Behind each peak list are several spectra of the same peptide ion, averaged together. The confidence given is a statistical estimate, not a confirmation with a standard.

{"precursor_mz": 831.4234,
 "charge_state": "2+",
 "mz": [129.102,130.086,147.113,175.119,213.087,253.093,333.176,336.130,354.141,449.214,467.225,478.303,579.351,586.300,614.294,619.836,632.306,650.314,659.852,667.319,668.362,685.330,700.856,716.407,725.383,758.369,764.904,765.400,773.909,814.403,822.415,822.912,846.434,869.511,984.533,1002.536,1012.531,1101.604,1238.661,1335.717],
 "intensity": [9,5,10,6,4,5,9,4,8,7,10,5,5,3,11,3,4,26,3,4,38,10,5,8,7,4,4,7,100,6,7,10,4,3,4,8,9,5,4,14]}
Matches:
- DPNPHVRPVPGYGEK	0.99
Modified residues: none; Molecular formula: C74H112N22O22; Calculated mass: 1660.8322 Da; Intensity explained: 77%; From protein: Luciferase-like monooxygenase (yhbW, P0ADV5); Protein positions: 150-164; Species: Escherichia coli; Residues the ladder does not order: P8-V9, P10-Y12, G13-E14
Peak annotations: 147.113 (y1); 333.176 (y3); 650.314 (y6); 846.434 (y8); 1002.536 (y9); 1101.604 (y10); 1238.661 (y11); 619.836 (y11++); 1335.717 (y12); 668.362 (y12++); 725.383 (y13++); 773.909 (y14++); 213.087 (b2); 1012.531 (b9); 758.369 (b14++); 129.102 (y1-H2O); 130.086 (y1-NH3); 632.306 (y6-H2O); 984.533 (y9-H2O); 659.852 (y12-NH3++); 764.904 (y14-H2O++); 765.400 (y14-NH3++); 685.330 (b13-NH3++); 822.415 (p-H2O++); 822.912 (p-NH3++)

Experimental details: In terms of species, the sample is from Escherichia coli. The data were collected using HCD fragmentation.